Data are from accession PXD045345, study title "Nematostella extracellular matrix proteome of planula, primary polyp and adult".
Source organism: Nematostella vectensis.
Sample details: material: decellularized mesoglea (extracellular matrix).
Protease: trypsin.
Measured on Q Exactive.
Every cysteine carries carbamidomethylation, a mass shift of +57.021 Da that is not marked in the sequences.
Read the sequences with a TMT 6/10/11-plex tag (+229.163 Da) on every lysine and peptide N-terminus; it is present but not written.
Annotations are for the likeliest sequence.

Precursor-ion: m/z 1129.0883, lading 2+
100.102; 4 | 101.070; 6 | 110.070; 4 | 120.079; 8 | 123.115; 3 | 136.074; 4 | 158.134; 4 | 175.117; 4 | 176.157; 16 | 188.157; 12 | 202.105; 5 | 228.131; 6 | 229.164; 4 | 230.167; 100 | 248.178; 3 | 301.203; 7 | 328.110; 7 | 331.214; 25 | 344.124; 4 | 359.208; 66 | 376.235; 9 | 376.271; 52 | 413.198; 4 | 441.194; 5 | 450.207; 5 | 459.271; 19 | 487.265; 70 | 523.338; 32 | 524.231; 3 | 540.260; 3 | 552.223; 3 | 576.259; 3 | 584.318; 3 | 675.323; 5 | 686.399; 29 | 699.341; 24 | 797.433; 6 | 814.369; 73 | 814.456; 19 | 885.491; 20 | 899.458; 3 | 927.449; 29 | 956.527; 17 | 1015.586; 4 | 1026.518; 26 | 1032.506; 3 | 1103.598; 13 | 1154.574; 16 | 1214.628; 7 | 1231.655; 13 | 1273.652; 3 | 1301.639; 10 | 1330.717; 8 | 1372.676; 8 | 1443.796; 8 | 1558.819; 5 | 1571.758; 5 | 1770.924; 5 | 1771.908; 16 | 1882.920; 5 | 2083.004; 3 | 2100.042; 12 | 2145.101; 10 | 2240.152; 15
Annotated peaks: 230.167 intact tag, 814.369 b5, 487.265 b2, 359.208 b1, 376.271 y1, 523.338 y2, 686.399 y3, 927.449 b6, 1026.518 b7, 331.214 a1, 699.341 b4, 885.491 y5, 459.271 a2, 814.456 y4, 956.527 y6, 1154.574 b8, 1103.598 y7, 1231.655 y8, 1301.639 b9, 120.079 Imm-F, 1330.717 y9, 1372.676 b10, 1443.796 y10, 328.110 internal PDD, 1214.628 y8-NH3, 797.433 y4-NH3, 228.131 internal VQ, 101.070 Imm-Q, 1558.819 y11, 441.194 internal PDDI, 1571.758 b12, 136.074 Imm-Y, 540.260 internal PDDIV, 1273.652 a9, 899.458 a6, 584.318 b3
Possible sequences:
1. EQPDDIVQFAAQYFK (99%)
Modifications: only the fixed ones
Mass error: -9.4 ppm
Intensity explained: 81%
Cleavages seen: 14 of 14
Protein match: Sperm surface protein Sp17 (NEMVEDRAFT_v1g90602, A7RR24)
Position in protein: 30-44
Taxon: Nematostella vectensis